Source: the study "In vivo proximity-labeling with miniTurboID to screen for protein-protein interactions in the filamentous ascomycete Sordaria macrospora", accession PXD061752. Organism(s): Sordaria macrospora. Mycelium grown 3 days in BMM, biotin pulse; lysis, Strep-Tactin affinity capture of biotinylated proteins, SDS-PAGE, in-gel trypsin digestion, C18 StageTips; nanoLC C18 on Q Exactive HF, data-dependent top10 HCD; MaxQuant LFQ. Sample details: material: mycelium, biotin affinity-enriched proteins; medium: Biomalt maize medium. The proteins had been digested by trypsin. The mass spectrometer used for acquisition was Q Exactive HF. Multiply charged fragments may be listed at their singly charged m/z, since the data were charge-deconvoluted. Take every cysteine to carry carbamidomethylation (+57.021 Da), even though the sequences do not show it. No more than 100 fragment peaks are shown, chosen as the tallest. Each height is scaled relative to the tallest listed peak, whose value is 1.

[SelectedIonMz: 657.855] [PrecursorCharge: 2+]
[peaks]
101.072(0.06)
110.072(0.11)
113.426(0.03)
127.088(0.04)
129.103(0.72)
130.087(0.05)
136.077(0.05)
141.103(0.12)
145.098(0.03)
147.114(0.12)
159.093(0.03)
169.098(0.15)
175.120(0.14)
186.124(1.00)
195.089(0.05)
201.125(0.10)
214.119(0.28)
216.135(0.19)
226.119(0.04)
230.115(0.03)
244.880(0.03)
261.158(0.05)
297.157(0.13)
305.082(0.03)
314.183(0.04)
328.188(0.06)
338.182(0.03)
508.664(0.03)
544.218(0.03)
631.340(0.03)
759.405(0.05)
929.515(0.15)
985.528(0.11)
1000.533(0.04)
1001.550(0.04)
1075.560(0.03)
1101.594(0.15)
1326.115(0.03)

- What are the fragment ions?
  147.114 is y1+; 261.158 is y2+; 631.340 is y5+; 759.405 is y6+; 929.515 is y8+; 1000.533 is y9+; 1101.594 is y10+; 214.119 is b2+; 129.103 is y1-H2O+; 130.087 is y1-NH3+; 297.157 is b3-H2O+; 186.124 is a2+; 201.125 is internal VT; 230.115 is internal TAG; 101.072 is Q immonium

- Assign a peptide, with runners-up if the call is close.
  NVTAGLQEQLNK - 0.99

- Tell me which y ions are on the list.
  y1, y2, y5, y6, y8, y9 and y10.

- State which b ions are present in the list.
  b2.